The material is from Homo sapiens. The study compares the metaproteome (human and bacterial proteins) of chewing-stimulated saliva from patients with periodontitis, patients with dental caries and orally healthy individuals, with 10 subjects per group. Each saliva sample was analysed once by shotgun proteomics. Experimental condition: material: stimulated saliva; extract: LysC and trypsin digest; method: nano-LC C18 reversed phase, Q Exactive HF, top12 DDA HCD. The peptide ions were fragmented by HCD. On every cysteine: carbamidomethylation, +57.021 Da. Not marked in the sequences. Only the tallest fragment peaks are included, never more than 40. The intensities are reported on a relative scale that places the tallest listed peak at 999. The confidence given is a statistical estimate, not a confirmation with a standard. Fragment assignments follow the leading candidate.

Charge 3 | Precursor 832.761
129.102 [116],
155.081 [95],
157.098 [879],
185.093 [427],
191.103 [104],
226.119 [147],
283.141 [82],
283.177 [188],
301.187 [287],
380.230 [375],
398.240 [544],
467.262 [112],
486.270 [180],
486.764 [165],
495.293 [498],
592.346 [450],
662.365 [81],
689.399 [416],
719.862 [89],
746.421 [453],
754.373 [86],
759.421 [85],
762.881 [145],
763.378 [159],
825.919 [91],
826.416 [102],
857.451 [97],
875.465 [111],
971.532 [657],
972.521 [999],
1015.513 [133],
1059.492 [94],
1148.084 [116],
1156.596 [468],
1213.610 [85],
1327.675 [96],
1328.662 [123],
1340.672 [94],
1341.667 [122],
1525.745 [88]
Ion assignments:
301.187: y3
398.240: y4
495.293: y5
592.346: y6
689.399: y7
746.421: y8
971.532: y10
486.270: y10^2
1328.662: y14
825.919: y17^2
1015.513: y21^2
1156.596: y24^2
185.093: b2
467.262: b5
1525.745: b16
763.378: b16^2
129.102: y1-18
283.177: y3-18
380.230: y4-18
857.451: y9-17
1148.084: y24-17^2
754.373: b16-18^2
157.098: a2
155.081: internal PG
226.119: internal PQ
283.141: internal PQG
826.416: y17^2+i
Call: SPPGKPQGPPPQGGNQ[Deamidated]PQGPPPPPGK
ID confidence: 0.30
Also possible: SPPGKPQGPPPQGGN[Deamidated]QPQGPPPPPGK (prob. 0.30); SPPGKPQGPPPQGGNQPQ[Deamidated]GPPPPPGK (prob. 0.20); SPPGKPQGPPPQ[Deamidated]GGNQPQGPPPPPGK (prob. 0.05)
The fragments leave the site open.